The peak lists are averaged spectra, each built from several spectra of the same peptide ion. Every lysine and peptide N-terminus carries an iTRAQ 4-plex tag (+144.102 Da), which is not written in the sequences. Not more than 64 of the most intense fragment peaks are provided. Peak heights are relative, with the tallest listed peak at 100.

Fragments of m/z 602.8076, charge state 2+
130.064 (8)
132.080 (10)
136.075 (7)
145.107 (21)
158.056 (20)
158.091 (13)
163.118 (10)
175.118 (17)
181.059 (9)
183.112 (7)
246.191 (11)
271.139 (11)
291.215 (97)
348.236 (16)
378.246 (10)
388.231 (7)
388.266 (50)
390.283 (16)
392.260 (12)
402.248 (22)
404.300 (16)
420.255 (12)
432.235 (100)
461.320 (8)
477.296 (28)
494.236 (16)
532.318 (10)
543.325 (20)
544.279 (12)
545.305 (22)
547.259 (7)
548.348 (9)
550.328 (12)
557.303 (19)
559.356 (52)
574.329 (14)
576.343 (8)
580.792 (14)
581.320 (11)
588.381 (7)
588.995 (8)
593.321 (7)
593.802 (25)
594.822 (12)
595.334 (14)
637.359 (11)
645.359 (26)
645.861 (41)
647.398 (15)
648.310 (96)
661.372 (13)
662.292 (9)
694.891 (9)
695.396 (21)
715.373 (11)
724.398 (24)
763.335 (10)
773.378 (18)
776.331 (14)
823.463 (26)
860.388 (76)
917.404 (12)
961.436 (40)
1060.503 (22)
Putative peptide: VTPDTDWAR, probability 99%
Mods: only the fixed ones
Formula: C50[13C]3H81N14[15N]O17
Calculated monoisotopic mass: 1203.6006 Da
Intensity explained: 33%
Backbone bonds with an ion: 7 of 8
Residues whose order the peaks leave open: W7-A8
Annotation:
y3: 432.235
y5: 648.310
y7: 860.388
y8: 961.436
p-H2O++: 593.802
whole tag: 145.107
b4: 557.303
b6: 773.378
y1: 175.118
y1-NH3: 158.091
y6: 763.335
y4: 547.259

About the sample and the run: Sample species: Plasmodium falciparum. The technique used to fragment the peptides was HCD.